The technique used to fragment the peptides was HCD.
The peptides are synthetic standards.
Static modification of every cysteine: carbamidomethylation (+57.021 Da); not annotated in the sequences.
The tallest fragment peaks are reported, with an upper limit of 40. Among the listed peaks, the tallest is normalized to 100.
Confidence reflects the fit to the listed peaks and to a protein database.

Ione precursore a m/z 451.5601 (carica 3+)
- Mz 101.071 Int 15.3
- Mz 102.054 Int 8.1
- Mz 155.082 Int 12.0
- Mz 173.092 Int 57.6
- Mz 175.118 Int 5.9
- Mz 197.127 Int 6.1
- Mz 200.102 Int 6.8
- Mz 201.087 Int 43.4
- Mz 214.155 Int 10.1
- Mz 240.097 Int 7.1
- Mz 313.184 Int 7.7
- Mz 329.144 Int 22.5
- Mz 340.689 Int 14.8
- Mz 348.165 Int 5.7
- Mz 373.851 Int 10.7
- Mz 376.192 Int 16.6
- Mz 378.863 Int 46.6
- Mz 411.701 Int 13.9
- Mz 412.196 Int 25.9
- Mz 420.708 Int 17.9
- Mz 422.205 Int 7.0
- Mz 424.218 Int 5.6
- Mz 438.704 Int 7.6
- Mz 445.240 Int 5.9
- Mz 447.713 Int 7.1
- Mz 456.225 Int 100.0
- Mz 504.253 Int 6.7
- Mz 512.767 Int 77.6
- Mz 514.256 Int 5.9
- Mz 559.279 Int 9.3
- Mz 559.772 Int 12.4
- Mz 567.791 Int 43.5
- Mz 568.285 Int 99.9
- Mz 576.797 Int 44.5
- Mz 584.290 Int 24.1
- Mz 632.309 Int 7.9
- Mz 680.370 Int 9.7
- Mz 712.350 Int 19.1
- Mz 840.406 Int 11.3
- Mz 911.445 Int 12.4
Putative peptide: AEQLAQQAHSNR
Match probability: 99%
Modifications: none; Elemental formula: C54H89N21O20; Calculated mass: 1351.6593 Da; Mass error: -0.6 ppm; Share of listed intensity explained: 80%; Neutral mass: 1351.658 Da
Ion assignments:
y1 +R: 175.118
y3 +SN: 376.192
y5 +AH: 584.290
y6 +Q: 712.350
y7++ +Q: 420.708
y8 +A: 911.445
y8++: 456.225
y9++ +L: 512.767
y10++ +Q: 576.797
b2 +AE: 201.087
b3 +Q: 329.144
y6-NH3++: 348.165
y7-H2O++: 411.701
y7-NH3++: 412.196
y8-NH3++: 447.713
y9-NH3++: 504.253
y10-H2O++: 567.791
y10-NH3++: 568.285
y11-H2O++: 632.309
b4-H2O: 424.218
a2: 173.092
int. AQ: 200.102
int. QLA: 313.184
immonium Q: 101.071
immonium E: 102.054